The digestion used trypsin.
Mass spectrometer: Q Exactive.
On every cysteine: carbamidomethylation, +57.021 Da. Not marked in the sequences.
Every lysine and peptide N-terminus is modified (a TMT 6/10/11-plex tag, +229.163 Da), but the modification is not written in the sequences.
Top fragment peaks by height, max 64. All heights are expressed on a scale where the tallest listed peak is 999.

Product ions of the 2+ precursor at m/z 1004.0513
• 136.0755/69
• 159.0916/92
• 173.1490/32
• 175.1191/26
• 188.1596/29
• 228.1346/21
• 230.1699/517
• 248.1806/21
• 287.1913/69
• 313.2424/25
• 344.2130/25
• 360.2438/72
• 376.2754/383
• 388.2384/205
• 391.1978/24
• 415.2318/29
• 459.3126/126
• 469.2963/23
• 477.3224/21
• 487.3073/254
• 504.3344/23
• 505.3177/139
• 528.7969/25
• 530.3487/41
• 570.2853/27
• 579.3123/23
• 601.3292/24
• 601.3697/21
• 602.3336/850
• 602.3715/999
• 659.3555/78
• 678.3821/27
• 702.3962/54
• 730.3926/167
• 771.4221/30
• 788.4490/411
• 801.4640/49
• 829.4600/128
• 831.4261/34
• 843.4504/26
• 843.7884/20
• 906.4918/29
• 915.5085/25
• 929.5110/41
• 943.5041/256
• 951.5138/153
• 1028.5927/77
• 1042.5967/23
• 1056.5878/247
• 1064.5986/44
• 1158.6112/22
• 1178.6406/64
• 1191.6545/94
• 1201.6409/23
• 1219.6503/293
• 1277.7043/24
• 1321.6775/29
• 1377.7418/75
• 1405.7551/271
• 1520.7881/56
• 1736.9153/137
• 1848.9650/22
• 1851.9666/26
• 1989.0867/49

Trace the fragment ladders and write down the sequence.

From precursor m/z 1004.0513 and charge 2+, the neutral mass comes to 2006.088 Da.

y series, read from the C-terminus, beginning at water plus a proton (19.018):
y1 376.2754: +357.2576 = K(+229.16)
y2 505.3177: +129.0423 = E
y3 602.3715: +97.0538 = P
y4 788.4490: +186.0775 = W
y5 951.5138: +163.0648 = Y
y6 1064.5986: +113.0848 = L/I
y7 1178.6406: +114.0420 = N
y8 1277.7043: +99.0637 = V
y(n) 1520.7881: +243.0838 = a gap consistent with D + Q, or E + N, or G + W
Subtract the last y ion from the whole peptide (MH+): 486.31 = a gap consistent with R + T, after taking off the terminal +229.16

b ions read from the N-terminal end; the starting point is a proton (1.007):
b1 287.1913: +286.1840 = G with the terminal +229.16
b2 388.2384: +101.0471 = T
b3 487.3073: +99.0689 = V
b4 602.3336: +115.0263 = perhaps D
b5 659.3555: +57.0219 = G
b6 730.3926: +71.0371 = A
b7 829.4600: +99.0674 = V
b8 943.5041: +114.0441 = N
b9 1056.5878: +113.0837 = L/I
b10 1219.6503: +163.0625 = Y

Partial sequence: GTV{115.0263}GAVNLYWPEK. L stands for leucine or isoleucine, which have the same mass.

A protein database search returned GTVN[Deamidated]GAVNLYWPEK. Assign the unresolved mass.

115.0263: N[Deamidated], 115.027 by calculation
The peptide's calculated mass is 2006.088 Da.

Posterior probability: 99%
Peak identities:
m/z 602.3715: y3
m/z 602.3336: b4
m/z 230.1699: whole tag
m/z 788.4490: y4
m/z 376.2754: y1
m/z 1219.6503: b10
m/z 943.5041: b8
m/z 487.3073: b3
m/z 1056.5878: b9
m/z 388.2384: b2
m/z 730.3926: b6
m/z 951.5138: y5
m/z 505.3177: y2
m/z 829.4600: b7
m/z 459.3126: a3
m/z 1191.6545: a10
m/z 159.0916: immonium W
m/z 659.3555: b5
m/z 1028.5927: a9
m/z 360.2438: a2
m/z 136.0755: immonium Y
m/z 287.1913: b1
m/z 1178.6406: y7
m/z 1520.7881: y11
m/z 702.3962: a6
m/z 801.4640: a7
m/z 1064.5986: y6
m/z 771.4221: y4-NH3
m/z 915.5085: a8
m/z 391.1978: internal NLY
m/z 1277.7043: y8
m/z 1201.6409: b10-H2O
m/z 469.2963: b3-H2O
m/z 228.1346: internal NL